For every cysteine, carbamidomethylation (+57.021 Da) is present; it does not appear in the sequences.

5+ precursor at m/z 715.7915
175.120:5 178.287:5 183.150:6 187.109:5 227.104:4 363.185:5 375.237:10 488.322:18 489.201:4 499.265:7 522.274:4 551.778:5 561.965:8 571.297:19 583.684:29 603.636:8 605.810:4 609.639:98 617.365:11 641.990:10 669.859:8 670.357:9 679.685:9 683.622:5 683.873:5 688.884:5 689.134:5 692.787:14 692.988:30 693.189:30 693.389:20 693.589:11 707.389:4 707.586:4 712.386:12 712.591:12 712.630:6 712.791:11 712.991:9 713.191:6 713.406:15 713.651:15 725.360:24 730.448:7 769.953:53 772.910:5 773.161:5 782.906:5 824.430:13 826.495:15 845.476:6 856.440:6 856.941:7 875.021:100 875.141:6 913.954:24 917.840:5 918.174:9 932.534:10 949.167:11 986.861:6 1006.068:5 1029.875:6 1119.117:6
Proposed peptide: DVRQPEVKEEKPEFDPILLRPVDDLELTVR (prob. 0.99)
Modified residues: none
Elemental formula: C159H260N42O51
Calculated mass: 3573.9043 Da
Precursor mass error: +4.7 ppm
Source protein: DNA-directed RNA polymerase subunit alpha (rpoA, P0A7Z6)
Species: Escherichia coli
Measured neutral mass: 3573.921 Da
Residues the ladder does not order: V2-Q4, P5-E6, P12-E13, L19-D23, T28-V29
Fragment annotation: 875.021: y15++, 609.639: b15+++, 769.953: y13++, 692.988: y29^5 iso1, 693.189: y29^5 iso2, 583.684: y15+++, 913.954: b15++, 725.360: b6, 693.389: y29^5 iso3, 571.297: b14+++, 488.322: y4, 713.406: y12++, 826.495: y14++, 692.787: y29^5, 824.430: b7, 712.591: p-NH3^5 iso1, 712.386: p-NH3^5, 712.791: p-NH3^5 iso2, 617.365: y5, 949.167: b24+++, 375.237: y3, 641.990: b16+++, 932.534: y16++, 670.357: b11++ iso1, 918.174: y23+++ iso1, 679.685: b17+++, 712.991: p-NH3^5 iso3, 669.859: b11++, 856.941: b14++ iso1, 730.448: y6, 499.265: b4, 856.440: b14++, 845.476: y7, 1029.875: b26+++, 1119.117: y19++, 986.861: b25+++, 875.141: y22+++, 1006.068: y17++, 363.185: b6++, 917.840: y23+++, 175.120: y1, 187.109: a2, 782.906: b13++, 489.201: internal PEFD, 522.274: b13+++, 605.810: b10++, 227.104: internal PE

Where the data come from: The biological material was derived from Escherichia coli. Recorded for this sample: fraction: peptide SEC fraction 5. Digestion enzyme: trypsin. The measurements used Orbitrap Fusion Lumos as the mass spectrometer and HCD for fragmentation.